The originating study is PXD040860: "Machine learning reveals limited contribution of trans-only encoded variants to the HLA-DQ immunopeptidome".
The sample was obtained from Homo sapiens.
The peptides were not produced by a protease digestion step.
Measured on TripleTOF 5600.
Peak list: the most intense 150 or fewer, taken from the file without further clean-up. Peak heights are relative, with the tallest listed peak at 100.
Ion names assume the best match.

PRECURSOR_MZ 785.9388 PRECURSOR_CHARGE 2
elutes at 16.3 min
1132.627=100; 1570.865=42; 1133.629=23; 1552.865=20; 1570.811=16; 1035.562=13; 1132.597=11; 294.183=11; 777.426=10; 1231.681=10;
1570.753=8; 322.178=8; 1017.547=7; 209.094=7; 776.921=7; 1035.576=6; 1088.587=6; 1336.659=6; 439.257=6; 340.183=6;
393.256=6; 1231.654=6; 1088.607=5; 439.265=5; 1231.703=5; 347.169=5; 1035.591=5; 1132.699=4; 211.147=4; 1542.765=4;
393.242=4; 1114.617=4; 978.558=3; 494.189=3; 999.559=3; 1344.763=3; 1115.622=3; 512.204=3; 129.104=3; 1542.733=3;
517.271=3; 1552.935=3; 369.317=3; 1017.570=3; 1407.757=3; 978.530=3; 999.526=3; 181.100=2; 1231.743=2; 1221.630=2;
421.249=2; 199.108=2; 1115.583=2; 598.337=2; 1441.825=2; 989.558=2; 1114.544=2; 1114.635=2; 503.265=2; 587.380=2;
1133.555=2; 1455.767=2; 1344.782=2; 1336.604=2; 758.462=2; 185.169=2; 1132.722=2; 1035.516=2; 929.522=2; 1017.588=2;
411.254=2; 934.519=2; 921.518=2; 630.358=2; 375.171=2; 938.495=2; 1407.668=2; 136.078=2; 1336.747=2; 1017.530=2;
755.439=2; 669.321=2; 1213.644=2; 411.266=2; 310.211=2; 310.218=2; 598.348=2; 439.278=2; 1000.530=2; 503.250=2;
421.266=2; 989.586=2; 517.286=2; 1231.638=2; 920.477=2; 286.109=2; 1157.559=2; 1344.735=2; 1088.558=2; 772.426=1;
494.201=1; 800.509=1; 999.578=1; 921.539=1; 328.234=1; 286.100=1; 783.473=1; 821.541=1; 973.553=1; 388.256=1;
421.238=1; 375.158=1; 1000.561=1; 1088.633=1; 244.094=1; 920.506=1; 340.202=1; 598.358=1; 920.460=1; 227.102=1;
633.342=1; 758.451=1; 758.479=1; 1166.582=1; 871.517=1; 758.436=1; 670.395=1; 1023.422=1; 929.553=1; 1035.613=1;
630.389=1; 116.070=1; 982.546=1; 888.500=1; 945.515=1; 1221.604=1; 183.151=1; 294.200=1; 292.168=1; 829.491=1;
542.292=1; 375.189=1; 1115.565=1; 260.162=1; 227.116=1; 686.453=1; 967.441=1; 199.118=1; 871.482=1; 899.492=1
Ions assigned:
y1: 116.070
y5: 517.271
y6: 630.358
y7: 758.462
y8: 921.518
y9: 978.530
y10: 1035.562
y11: 1132.597
y12: 1231.681
y13: 1344.763
y14: 1441.825
b2: 227.102
b3: 340.183
b4: 439.257
b14: 1455.767
y10-18: 1017.547
y11-18: 1114.617
y11-17: 1115.583
y12-18: 1213.644
b2-18: 209.094
b3-18: 322.178
b4-18: 421.249
b13-18: 1336.747
a2: 199.108
a4: 411.266
parent-18^2: 776.921
parent-17^2: 777.426
parent: 1570.865
int(PIV): 310.211
int(PGGY): 375.171
int(PGGYK): 503.265
imm Y: 136.078
Candidates:
#1 EPIVPGGYKIRGSTP - firm, 99%
Molecular formula: C71H115N19O21
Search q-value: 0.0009
Source protein: Complement receptor type 2 (CR2, P20023)
Taxon: Homo sapiens
Neutral mass: 1569.863 Da